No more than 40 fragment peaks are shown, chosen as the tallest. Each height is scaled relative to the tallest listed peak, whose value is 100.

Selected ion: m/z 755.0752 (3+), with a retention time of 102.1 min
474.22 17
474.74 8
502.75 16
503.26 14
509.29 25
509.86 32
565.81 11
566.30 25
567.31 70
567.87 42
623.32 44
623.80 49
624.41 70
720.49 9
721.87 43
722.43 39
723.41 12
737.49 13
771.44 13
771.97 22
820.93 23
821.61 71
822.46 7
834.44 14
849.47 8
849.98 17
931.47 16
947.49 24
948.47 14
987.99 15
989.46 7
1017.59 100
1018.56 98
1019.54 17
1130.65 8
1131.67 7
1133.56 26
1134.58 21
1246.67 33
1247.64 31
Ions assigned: 1017.59 y9; 623.80 b9²⁺; 623.32 y5; 721.87 b11²⁺; 722.43 y6; 1246.67 b9; 1247.64 b9 isotope; 1133.56 b8; 509.29 y9²⁺; 566.30 y4; 947.49 b6; 820.93 b13²⁺; 1134.58 b8 isotope; 474.22 b6²⁺; 931.47 b15²⁺; 502.75 b7²⁺; 987.99 b16²⁺; 834.44 b5; 948.47 b6 isotope; 771.44 b12²⁺; 723.41 y6 isotope; 565.81 y10²⁺; 849.47 b14²⁺; 1130.65 y10; 1131.67 y10 isotope
Peptide: (tmtpro)-LDDEGLGELPVVVGYLDR
How sure: 0.90
Calculated mass: 2262.2068 Da
Error: -1.3 ppm
Explained intensity: 56%
Cleavages seen: 11 of 17
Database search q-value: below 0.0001
Measured neutral mass: 2262.204 Da

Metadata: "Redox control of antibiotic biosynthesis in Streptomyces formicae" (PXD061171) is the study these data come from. Organism: Streptomyces formicae. Recorded for this sample: material: whole-cell biomass; medium: SFM agar; time: 5 days growth. Digested with trypsin. Fragmentation: CID; instrument: Orbitrap Eclipse. The fragment scans are low resolution (about ±0.5 m/z).